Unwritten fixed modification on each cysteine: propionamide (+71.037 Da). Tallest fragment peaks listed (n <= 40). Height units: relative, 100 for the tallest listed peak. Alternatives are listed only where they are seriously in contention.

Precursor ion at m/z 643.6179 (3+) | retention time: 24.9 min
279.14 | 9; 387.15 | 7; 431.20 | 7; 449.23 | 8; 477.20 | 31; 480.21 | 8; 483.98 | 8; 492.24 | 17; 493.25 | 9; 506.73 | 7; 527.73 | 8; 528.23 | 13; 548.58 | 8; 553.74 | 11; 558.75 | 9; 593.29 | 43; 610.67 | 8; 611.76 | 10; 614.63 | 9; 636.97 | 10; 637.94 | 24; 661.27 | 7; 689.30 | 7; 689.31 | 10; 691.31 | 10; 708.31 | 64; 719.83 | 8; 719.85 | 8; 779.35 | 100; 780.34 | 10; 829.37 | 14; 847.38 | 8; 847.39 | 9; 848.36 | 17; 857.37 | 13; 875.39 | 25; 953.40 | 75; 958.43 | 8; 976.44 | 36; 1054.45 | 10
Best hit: KSPSSDSWTCADTSTER [99%]
Matched intensity: 69%; Observed mass: 1927.832 Da; Order taken from the database: K1-S7, S14-R17
Ion assignments:
- 387.15: PSSD internal
- 477.20: y8++
- 480.21: b9-NH3++
- 492.24: y4+
- 527.73: y9++
- 593.29: y5+
- 611.76: y10-H2O++
- 637.94: parent-NH3+++
- 689.31: b7+
- 708.31: y6+
- 779.35: y7+
- 847.39: a8+
- 875.39: b8+
- 953.40: y8+
- 958.43: b9-H2O+
- 976.44: b9+
- 1054.45: y9+

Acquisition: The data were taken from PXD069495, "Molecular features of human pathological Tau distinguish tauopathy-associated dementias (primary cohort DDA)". The material is from Homo sapiens. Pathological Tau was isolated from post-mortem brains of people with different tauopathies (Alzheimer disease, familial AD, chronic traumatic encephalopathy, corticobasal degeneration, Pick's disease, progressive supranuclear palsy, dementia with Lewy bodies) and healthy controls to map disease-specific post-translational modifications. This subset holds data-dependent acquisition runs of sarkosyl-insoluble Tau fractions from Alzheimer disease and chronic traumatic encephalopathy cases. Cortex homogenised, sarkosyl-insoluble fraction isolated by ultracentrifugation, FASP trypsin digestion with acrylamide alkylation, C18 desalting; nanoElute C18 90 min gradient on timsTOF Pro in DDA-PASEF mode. Experimental condition: material: cerebral cortex; clinical group: Alzheimer disease; extract: sarkosyl-insoluble fraction. The protein sample was treated with trypsin for digestion. Mass spectrometer: timsTOF Pro.